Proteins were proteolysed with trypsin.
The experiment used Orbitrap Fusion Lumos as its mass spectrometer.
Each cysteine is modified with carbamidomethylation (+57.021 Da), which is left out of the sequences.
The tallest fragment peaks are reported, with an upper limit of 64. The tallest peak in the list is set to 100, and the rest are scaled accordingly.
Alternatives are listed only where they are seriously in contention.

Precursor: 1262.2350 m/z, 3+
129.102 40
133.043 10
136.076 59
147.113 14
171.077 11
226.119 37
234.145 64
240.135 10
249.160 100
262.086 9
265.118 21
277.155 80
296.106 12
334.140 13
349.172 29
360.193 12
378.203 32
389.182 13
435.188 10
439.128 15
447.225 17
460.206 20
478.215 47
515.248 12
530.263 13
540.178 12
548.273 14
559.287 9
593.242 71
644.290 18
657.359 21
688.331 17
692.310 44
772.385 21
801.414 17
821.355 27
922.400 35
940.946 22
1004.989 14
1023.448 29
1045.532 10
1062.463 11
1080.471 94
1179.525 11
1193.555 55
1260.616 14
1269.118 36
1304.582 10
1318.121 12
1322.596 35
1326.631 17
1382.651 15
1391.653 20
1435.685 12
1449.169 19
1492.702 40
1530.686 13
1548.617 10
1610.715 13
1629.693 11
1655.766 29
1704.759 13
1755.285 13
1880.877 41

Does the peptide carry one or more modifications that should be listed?
Yes, the peptide has deamidation on N10.

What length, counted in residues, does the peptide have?
Peptide length = 33 residues.

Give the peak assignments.
147.113 (y1 +K), 234.145 (y2 +S), 349.172 (y3 +D), 478.215 (y4 +E), 593.242 (y5 +D), 692.310 (y6 +V), 821.355 (y7 +E), 922.400 (y8 +T), 1023.448 (y9 +T), 1080.471 (y10 +G), 1193.555 (y11 +L), 1322.596 (y12 +E), 1435.685 (y13 +L), 1492.702 (y14 +G), 1655.766 (y15 +Y), 1880.877 (y17 +PQ), 940.946 (y17 2+), 1004.989 (y18 2+ +K), 1269.118 (y23 2+), 1326.631 (y24 2+ +N(+0.98)), 277.155 (b2 +IY), 378.203 (b3 +T), 1548.617 (b13), 129.102 (y1-H2O), 460.206 (y4-H2O), 1062.463 (y10-H2O), 1304.582 (y12-H2O), 1260.616 (y23-NH3 2+), 1318.121 (y24-NH3 2+), 1382.651 (y25-NH3 2+), 360.193 (b3-H2O), 447.225 (b4-H2O), 548.273 (b5-H2O), 249.160 (a2), 226.119 (PQ internal), 262.086 (TC internal), 265.118 (YT internal), 389.182 (PQY internal), 439.128 (CYD internal), 540.178 (TCYD internal), 559.287 (PQYGL internal), 688.331 (PQYGLE internal), 133.043 (imm C(cam)), 136.076 (imm Y)

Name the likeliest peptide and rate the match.
IYTSTCYDEN(+0.98)GKDVEKPQYGLELGTTEVDEDSK - very strong, 98%

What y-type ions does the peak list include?
y1, y2, y3, y4, y5, y6, y7, y8, y9, y10, y11, y12, y13, y14, y15, y17, y18, y23 and y24.

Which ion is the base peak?
m/z 249.160: a2, the first 2 residues (IY), charge 1+, minus CO.

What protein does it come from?
Uncharacterized protein (CUB97_05670, A0A2M8M971), residues 762 to 794 (shared; other genes: 1).